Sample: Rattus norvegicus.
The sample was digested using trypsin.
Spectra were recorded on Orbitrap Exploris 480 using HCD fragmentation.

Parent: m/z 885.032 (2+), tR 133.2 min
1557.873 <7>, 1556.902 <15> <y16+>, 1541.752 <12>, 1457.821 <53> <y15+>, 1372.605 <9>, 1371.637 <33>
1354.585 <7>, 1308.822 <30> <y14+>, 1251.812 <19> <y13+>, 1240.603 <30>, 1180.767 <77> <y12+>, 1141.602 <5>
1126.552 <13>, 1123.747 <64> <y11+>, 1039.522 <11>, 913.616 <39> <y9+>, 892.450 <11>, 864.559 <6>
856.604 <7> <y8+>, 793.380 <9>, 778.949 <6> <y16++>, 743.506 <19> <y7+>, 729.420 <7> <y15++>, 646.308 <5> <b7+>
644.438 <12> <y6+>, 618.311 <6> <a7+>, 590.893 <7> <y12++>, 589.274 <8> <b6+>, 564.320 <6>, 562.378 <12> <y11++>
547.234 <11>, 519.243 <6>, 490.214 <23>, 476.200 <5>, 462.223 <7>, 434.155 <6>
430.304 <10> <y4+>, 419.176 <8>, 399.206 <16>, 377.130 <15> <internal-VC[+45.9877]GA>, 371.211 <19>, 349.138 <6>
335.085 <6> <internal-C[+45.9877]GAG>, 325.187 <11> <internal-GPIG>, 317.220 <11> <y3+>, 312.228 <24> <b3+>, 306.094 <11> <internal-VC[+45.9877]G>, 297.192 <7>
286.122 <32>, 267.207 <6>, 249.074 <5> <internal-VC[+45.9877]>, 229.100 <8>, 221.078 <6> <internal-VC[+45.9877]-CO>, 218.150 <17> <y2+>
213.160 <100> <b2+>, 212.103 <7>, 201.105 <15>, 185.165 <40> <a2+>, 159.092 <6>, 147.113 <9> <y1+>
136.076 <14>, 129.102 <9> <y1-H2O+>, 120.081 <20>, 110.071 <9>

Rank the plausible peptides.
VLVC[+45.9877]GAGPIGIVTLLVAK, 0.99

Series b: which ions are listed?
b2, b3, b6 and b7.

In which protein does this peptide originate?
Sorbitol dehydrogenase (Sord, P27867), residues 176 to 193.

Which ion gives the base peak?
m/z 213.160 is identified as b2+, representing the first 2 residues (VL), charge 1+.